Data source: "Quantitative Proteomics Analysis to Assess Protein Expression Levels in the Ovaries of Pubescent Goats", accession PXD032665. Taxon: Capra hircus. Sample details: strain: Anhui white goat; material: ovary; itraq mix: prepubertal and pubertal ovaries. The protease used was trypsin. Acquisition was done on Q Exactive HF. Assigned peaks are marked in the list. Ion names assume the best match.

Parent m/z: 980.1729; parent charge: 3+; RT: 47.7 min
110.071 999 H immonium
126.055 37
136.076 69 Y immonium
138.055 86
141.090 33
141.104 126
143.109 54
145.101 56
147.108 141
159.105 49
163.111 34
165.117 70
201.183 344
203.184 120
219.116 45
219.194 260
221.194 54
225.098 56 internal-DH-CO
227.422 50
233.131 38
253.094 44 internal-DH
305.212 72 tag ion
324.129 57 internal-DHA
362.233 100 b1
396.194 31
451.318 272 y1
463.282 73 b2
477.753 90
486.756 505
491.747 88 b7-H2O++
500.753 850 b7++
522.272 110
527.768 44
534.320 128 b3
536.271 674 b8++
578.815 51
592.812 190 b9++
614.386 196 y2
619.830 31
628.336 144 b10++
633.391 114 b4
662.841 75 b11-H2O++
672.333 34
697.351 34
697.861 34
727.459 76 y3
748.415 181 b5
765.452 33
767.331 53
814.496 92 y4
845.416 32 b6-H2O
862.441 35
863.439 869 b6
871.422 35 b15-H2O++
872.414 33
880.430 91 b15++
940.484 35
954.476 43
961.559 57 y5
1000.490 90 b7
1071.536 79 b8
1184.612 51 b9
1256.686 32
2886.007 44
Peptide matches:
1. (+304.21)-GTAVDDHALASSNTDFAFSLYK(+304.21) - confident
Calculated mass: 2937.4970 Da; Backbone bonds with an ion: 16 of 21; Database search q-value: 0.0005; Protein match: Serpin domain-containing protein (LOC102186111, A0A452ELS1); Protein positions: 38-59; Neutral mass: 2937.497 Da